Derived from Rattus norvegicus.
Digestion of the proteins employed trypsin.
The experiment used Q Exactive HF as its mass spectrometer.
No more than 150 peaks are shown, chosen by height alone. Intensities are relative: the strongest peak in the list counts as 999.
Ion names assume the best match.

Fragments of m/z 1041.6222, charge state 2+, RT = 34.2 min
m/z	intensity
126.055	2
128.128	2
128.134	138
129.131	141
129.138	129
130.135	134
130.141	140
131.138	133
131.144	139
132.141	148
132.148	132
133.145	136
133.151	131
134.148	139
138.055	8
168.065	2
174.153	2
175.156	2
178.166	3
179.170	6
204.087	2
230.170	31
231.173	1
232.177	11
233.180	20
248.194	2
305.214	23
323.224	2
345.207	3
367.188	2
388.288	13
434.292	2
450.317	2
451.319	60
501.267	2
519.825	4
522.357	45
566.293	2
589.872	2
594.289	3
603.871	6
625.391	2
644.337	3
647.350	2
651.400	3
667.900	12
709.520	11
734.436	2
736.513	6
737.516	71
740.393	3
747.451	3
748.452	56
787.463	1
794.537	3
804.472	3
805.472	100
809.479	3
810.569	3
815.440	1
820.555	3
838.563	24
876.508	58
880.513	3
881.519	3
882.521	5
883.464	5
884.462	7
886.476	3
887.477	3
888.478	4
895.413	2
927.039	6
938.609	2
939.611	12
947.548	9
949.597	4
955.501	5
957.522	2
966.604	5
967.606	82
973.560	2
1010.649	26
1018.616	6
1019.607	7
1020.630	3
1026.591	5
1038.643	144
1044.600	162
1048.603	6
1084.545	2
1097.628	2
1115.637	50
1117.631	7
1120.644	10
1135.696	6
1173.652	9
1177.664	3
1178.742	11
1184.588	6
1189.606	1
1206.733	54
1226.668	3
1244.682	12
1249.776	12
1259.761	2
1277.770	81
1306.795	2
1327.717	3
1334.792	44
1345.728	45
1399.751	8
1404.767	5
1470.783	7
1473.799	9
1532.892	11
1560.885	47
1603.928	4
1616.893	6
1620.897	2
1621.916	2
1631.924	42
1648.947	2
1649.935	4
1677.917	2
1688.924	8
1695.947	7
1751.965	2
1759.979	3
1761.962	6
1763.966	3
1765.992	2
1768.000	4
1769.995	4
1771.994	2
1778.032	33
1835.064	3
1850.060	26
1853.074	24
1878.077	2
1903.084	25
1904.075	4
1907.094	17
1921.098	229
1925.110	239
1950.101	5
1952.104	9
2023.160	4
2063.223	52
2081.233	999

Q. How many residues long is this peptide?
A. Number of residues: 12.

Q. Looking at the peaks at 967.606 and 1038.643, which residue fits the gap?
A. The observed gap, 71.037, agrees with the residue mass of alanine (A), 71.037.

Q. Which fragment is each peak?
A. 451.319 (y_1); 522.357 (y_2); 651.400 (y_3); 748.452 (y_4); 805.472 (y_5); 876.508 (y_6); 947.548 (y_7); 1044.600 (y_8); 1115.637 (y_9); 1244.682 (y_10); 1345.728 (y_11); 737.516 (b_1); 838.563 (b_2); 967.606 (b_3); 1038.643 (b_4); 1135.696 (b_5); 1206.733 (b_6); 603.871 (b_6++); 1277.770 (b_7); 1334.792 (b_8); 667.900 (b_8++); 1560.885 (b_10); 1631.924 (b_11); 434.292 (y_1-NH3); 787.463 (y_5-H2O); 1026.591 (y_8-H2O); 1097.628 (y_9-H2O); 1226.668 (y_10-H2O); 1327.717 (y_11-H2O); 820.555 (b_2-H2O); 949.597 (b_3-H2O); 1020.630 (b_4-H2O); 1259.761 (b_7-H2O); 709.520 (a_1); 810.569 (a_2); 939.611 (a_3); 1010.649 (a_4); 1178.742 (a_6); 1249.776 (a_7); 1306.795 (a_8); 1532.892 (a_10); 1603.928 (a_11); 305.214 (intact tag); 128.128 (tag reporter); 128.134 (tag reporter); 129.131 (tag reporter); 129.138 (tag reporter); 130.135 (tag reporter); 130.141 (tag reporter); 131.138 (tag reporter); 131.144 (tag reporter); 132.141 (tag reporter); 132.148 (tag reporter); 133.145 (tag reporter); 133.151 (tag reporter); 134.148 (tag reporter)

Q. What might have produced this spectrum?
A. (tmtpro)-K(tmtpro)TEAPAAGPEAK(tmtpro) - 0.99

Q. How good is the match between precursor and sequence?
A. The computed m/z is 1041.6224; the error is therefore -0.2 ppm.